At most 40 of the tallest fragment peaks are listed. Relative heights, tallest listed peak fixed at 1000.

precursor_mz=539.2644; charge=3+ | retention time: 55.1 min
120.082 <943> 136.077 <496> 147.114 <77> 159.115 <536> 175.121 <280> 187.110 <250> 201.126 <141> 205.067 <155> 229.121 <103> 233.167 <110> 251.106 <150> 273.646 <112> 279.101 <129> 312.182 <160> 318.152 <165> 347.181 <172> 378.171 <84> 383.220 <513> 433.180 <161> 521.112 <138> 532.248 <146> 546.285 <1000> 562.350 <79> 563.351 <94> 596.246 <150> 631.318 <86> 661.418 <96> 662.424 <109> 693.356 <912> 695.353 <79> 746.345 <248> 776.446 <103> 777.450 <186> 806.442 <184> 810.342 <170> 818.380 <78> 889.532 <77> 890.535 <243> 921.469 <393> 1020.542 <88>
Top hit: M[+15.9949]GLDYVDIFYAHR
ID confidence: 99%
Also possible: -
Chemical formula: C74H106N18O21S | Theoretical neutral mass: 1614.7501 Da | Bonds covered: 11 of 12 | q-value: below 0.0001 | Measured neutral mass: 1614.771 Da | Residues whose order the peaks leave open: M1-G2
Assigned peaks: 175.121 y1 | 312.182 y2 | 383.220 y3 | 546.285 y4 | 273.646 y4++ | 693.356 y5 | 347.181 y5++ | 806.442 y6 | 921.469 y7 | 1020.542 y8 | 205.067 b2 | 318.152 b3 | 433.180 b4 | 596.246 b5 | 810.342 b7 | 532.248 b5-CH4SO | 631.318 b6-CH4SO | 746.345 b7-CH4SO | 201.126 LD-CO internal | 229.121 LD internal | 251.106 DY-CO internal | 279.101 DY internal | 378.171 DYV internal | 120.082 F immonium | 136.077 Y immonium

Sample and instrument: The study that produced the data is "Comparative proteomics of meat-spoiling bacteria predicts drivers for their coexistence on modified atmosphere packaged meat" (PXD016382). Recorded for this sample: material: bacterial cells; medium: meat simulation medium; time: exponential growth phase. The proteins had been digested by trypsin. Spectra from Q Exactive HF-X, fragmentation method HCD.